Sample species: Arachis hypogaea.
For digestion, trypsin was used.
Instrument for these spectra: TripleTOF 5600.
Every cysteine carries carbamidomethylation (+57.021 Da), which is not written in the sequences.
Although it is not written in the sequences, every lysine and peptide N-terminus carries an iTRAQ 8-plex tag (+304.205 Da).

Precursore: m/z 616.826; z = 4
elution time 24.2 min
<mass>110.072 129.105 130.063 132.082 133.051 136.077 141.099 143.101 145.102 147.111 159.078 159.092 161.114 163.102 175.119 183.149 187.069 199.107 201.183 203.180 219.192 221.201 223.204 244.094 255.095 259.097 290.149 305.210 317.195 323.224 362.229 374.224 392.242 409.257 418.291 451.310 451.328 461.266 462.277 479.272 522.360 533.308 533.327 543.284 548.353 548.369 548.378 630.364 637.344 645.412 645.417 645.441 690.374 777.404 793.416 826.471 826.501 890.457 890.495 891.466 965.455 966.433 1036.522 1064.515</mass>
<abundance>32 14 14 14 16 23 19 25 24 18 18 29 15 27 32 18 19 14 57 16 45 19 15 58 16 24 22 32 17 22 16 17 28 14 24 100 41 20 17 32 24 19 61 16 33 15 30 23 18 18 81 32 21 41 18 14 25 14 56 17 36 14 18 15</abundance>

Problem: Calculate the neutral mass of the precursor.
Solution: In daltons, 2463.275, from (m/z − 1.00728) × 4.

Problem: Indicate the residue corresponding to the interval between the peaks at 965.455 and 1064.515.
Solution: gap=99.060; residue=valine (V); residue mass=99.068

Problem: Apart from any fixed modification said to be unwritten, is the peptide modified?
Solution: The answer is no.

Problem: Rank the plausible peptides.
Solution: SSWQDGVLGTNCPIPPK
How sure: high

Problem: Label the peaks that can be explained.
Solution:
* 159.092 = imm(W)
* 305.210 = whole tag
* 392.242 = b1
* 451.310 = y1
* 461.266 = b2-H2O
* 479.272 = b2
* 548.369 = y2
* 637.344 = a3
* 645.417 = y3
* 793.416 = b4
* 891.466 = y14-H2O++
* 965.455 = b6
* 1036.522 = a7
* 1064.515 = b7

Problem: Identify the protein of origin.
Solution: Monocopper oxidase-like protein (Ahy_B01g053834, A0A445ASR0), residues 97 to 113 (other genes whose proteins hold it: 1).

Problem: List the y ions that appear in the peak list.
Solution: y1, y2 and y3.

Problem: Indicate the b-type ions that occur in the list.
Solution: b1, b2, b4, b6 and b7.

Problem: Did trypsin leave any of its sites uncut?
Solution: There are none.